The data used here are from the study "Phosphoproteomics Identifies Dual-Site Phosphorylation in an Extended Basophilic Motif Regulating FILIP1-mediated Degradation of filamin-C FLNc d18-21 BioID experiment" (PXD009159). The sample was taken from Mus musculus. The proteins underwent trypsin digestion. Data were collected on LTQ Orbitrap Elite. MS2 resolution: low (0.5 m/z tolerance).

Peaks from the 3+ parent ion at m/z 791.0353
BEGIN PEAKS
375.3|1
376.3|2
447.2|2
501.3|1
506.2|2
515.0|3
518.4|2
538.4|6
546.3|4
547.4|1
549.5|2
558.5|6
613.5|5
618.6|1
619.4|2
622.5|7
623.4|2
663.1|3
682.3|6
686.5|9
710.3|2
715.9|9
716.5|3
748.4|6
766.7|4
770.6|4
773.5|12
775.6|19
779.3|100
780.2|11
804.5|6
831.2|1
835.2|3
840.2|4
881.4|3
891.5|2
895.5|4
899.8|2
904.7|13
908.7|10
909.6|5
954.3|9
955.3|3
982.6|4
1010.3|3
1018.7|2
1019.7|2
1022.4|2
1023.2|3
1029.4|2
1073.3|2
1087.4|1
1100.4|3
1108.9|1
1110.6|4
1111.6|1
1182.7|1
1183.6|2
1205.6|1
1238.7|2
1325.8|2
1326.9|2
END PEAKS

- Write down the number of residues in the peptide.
  Its length is 20 residues.

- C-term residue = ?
  Lysine, symbol K.

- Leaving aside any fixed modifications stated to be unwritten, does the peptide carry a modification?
  Yes. Mods: a heavy SILAC label on K20.

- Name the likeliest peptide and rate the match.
  EPTHVEESHSQQTTLEYGYK(+8.01)
Estimated probability: 99%
Other candidates: none in contention

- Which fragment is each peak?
  375.3 y3; 538.4 y4; 982.6 y8; 1110.6 y9; 1238.7 y10; 1325.8 y11; 775.6 y13++; 840.2 y14++; 904.7 y15++; 954.3 y16++; 715.9 y18+++; 895.5 y15-H2O++; 447.2 b4-H2O; 546.3 b5-H2O; 804.5 b7-H2O; 558.5 b10-H2O++; 686.5 b12-H2O++; 908.7 b16-H2O++; 547.4 b5-H2O isotope; 1111.6 y9 isotope; 1326.9 y11 isotope

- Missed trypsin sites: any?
  Count: 0.

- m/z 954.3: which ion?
  That's y16++ at m/z 954.3, in other words the last 16 residues (VEESHSQQTTLEYGYK), charge 2+.